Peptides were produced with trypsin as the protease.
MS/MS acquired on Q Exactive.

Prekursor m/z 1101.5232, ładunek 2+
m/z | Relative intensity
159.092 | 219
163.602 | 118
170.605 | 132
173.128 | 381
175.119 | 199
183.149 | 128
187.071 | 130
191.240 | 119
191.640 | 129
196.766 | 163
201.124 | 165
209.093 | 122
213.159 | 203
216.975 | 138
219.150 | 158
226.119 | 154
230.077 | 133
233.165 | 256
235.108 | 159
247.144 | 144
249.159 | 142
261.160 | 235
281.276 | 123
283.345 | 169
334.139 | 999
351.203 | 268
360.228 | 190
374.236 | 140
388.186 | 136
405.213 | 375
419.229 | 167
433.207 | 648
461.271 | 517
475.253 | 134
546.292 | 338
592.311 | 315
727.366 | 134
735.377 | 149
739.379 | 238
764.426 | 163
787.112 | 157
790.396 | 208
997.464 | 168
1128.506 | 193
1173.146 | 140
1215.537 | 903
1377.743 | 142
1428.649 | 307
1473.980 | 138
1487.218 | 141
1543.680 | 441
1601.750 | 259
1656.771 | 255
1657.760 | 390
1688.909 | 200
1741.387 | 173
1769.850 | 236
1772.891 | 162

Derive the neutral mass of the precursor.
Taking the proton mass 1.00728 off the m/z and then multiplying by 2 gives 2201.032 Da.

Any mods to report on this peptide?
No, there is none to report.

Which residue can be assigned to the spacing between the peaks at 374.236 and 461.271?
The match is serine (S): gap 87.035, residue mass 87.032.

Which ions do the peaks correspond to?
374.24 y(3) | 461.27 y(4) | 592.31 y(5) | 739.38 y(6) | 997.46 y(8) | 1128.51 y(9) | 1215.54 y(10) | 1428.65 y(12) | 1543.68 y(13) | 1656.77 y(14) | 1769.85 y(15) | 187.07 b(2) | 334.14 b(3) | 433.21 b(4) | 546.29 b(5) | 405.21 a(4) | 213.16 int VL | 219.15 int FV-CO | 230.08 int DN | 247.14 int FV | 360.23 int FVL | 475.25 int DFVL | 1657.76 y(14) 13C

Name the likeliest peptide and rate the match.
ADFVLLDNVSMEEFMSNLK (0.99)

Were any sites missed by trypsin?
None present.

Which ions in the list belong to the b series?
b2, b3, b4 and b5.

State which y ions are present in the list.
y3, y4, y5, y6, y8, y9, y10, y12, y13, y14 and y15.

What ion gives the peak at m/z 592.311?
The peak at m/z 592.311 comes from y(5), that is, the last 5 residues (MSNLK), charge 1+.